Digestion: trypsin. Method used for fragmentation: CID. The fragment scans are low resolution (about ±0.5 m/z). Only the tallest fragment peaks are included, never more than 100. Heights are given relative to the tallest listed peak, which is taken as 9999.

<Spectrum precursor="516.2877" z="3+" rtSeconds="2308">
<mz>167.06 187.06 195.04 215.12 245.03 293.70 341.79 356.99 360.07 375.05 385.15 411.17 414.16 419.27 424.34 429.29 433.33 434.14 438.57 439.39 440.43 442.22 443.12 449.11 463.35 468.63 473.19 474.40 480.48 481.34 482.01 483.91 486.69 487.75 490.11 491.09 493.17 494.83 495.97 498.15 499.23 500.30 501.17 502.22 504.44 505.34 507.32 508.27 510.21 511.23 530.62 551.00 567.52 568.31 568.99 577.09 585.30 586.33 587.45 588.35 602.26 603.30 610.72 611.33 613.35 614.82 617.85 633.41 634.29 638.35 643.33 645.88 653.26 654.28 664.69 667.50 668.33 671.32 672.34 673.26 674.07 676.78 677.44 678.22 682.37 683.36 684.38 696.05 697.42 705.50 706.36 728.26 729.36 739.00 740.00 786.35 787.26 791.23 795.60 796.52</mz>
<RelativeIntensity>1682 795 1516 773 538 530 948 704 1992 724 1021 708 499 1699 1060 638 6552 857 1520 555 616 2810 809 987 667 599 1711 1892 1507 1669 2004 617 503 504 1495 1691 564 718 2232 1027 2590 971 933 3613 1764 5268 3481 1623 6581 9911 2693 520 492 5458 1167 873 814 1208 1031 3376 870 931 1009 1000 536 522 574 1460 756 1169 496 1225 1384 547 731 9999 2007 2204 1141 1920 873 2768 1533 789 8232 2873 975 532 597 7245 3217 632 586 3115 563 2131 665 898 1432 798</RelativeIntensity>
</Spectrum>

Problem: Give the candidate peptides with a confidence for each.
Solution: HGSIIYH[+57.0215]PSLLPR
Probability correct: 85%

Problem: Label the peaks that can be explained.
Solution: 682.37 -> y6, 705.50 -> y12(2+), 510.21 -> parent-H2O(3+), 433.33 -> b7(2+), 683.36 -> y6 M+1, 671.32 -> b6, 482.01 -> b8(2+), 167.06 -> a2, 195.04 -> b2, 633.41 -> y10(2+), 638.35 -> b11(2+), 672.34 -> b6 M+1, 498.15 -> y4, 385.15 -> y3 or y9(3+), 341.79 -> y6(2+), 577.09 -> y9(2+), 585.30 -> y5

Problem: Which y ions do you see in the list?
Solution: y4, y5, y6, y9, y10 and y12.

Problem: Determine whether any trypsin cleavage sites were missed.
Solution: Count: 0.

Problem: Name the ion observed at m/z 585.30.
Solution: Peak m/z 585.30 -> y5: the last 5 residues (SLLPR), charge 1+.